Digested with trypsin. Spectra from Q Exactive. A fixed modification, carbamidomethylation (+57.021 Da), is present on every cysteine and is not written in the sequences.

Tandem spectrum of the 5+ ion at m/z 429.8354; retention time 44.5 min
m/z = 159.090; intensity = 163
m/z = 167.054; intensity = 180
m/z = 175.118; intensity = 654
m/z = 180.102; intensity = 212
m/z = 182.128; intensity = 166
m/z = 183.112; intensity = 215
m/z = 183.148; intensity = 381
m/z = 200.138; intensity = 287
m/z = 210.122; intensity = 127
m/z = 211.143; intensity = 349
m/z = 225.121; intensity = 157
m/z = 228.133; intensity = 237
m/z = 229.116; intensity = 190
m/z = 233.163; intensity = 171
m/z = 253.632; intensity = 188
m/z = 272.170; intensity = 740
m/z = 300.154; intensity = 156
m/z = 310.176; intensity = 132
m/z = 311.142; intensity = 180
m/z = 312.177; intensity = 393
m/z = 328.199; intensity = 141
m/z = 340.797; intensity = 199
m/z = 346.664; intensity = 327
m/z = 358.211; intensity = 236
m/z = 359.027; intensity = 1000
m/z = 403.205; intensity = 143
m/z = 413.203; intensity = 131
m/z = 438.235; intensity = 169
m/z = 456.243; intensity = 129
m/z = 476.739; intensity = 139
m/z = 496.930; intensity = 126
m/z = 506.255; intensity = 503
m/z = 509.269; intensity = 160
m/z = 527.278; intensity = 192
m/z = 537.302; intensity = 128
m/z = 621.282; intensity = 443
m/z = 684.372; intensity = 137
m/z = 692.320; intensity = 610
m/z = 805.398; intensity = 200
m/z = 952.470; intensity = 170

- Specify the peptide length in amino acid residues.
  The peptide has 19 residues.

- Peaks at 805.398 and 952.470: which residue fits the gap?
  The separation is 147.072, consistent with phenylalanine (F) at residue mass 147.068.

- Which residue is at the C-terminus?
  R (arginine).

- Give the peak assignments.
  175.118 = y1 | 183.148 = int(PL-CO) | 200.138 = a2 | 210.122 = b2-H2O | 211.143 = int(PL) | 225.121 = y3++ | 228.133 = b2 | 229.116 = int(VE) | 253.632 = y4++ | 300.154 = int(VEA) | 310.176 = b3-NH3 | 311.142 = y5++ | 312.177 = y2 | 346.664 = y6++ | 358.211 = int(PLF) | 403.205 = y7++ | 438.235 = b4-H2O | 456.243 = b4 | 476.739 = y8++ | 506.255 = y4 | 509.269 = b5-H2O | 527.278 = b5 | 621.282 = y5 | 692.320 = y6 | 805.398 = y7 | 952.470 = y8

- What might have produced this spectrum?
  * QVVEALQSKPLFIADGHHR (0.99)

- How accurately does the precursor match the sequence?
  By calculation the m/z is 429.8371, which means an error of -3.9 ppm.

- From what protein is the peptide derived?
  DUF1015 domain-containing protein (NITMOv2_3738, A0A0K2GH05), residues 205 to 223.

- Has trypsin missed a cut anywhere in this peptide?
  The peptide contains none.

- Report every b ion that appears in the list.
  b2, b4 and b5.